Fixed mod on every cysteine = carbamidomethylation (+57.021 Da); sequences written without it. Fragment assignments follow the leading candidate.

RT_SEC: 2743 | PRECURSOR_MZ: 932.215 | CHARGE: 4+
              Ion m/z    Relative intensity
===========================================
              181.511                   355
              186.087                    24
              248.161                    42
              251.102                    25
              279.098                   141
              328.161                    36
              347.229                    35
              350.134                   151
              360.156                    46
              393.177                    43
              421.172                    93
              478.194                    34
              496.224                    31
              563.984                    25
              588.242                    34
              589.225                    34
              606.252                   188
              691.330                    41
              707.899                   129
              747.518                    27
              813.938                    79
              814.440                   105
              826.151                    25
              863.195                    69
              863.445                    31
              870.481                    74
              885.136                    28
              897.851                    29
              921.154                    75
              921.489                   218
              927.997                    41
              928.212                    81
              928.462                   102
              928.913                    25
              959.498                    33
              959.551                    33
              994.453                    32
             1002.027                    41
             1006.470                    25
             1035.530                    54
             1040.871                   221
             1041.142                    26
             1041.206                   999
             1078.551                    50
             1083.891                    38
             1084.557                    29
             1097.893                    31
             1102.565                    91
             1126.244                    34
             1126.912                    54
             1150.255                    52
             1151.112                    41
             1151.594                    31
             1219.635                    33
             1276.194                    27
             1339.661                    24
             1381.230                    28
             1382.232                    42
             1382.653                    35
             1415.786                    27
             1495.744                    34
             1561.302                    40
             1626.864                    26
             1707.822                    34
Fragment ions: 248.161 y2; 347.229 y3; 959.551 y9; 707.899 y13(2+); 1626.864 y15; 813.938 y15(2+); 870.481 y16(2+); 927.997 y17(2+); 1381.230 y25(2+); 921.154 y25(3+); 959.498 y26(3+); 1040.871 y28(3+); 1102.565 y30(3+); 1126.244 y31(3+); 279.098 b2; 350.134 b3; 421.172 b4; 478.194 b5; 606.252 b6; 588.242 b6-H2O; 589.225 b6-NH3; 251.102 a2; 393.177 a4; 328.161 internal AAGQ; 360.156 internal PFD; 814.440 y15(2+) M+1; 921.489 y25(3+) M+1
Ranked matches:
  YDAAGQPFDPNLHNALFDIPDPTKENNTIAVVTK: 0.90
Mods: none; Elemental formula: C167H253N43O54; Monoisotopic mass: 3724.8373 Da; Matched intensity: 44%; Measured neutral mass: 3724.831 Da; Residues whose order the peaks leave open: Y1-D2, P7-F8, P10-F17, P20-D21, P22-E25, N26-V31, T33-K34

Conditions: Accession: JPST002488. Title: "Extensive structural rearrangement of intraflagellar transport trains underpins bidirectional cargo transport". The origin of the sample is Chlamydomonas reinhardtii. The study determines the structure of retrograde intraflagellar transport trains in Chlamydomonas cilia using cryo-electron tomography and in situ cross-linking mass spectrometry. Cilia from a temperature-sensitive dynein-2 mutant, shifted to the restrictive temperature to enrich retrograde trains, were cross-linked with DSSO during deciliation. Size-exclusion fractions of the digest were analysed by LC-MS in two independent preparations. Conditions of this sample: strain: CC-4422 (dhc1b-3, mt+); genotype: dhc1b-3 temperature-sensitive dynein-2 heavy chain mutant; material: cilia; treatment: 34 °C for 10 hours, in situ DSSO cross-linking; medium: Tris-acetate-phosphate (TAP); extract: DSSO cross-linked peptides, size exclusion chromatography fraction; fraction: SEC A4. Digested with trypsin. Run on Orbitrap Eclipse.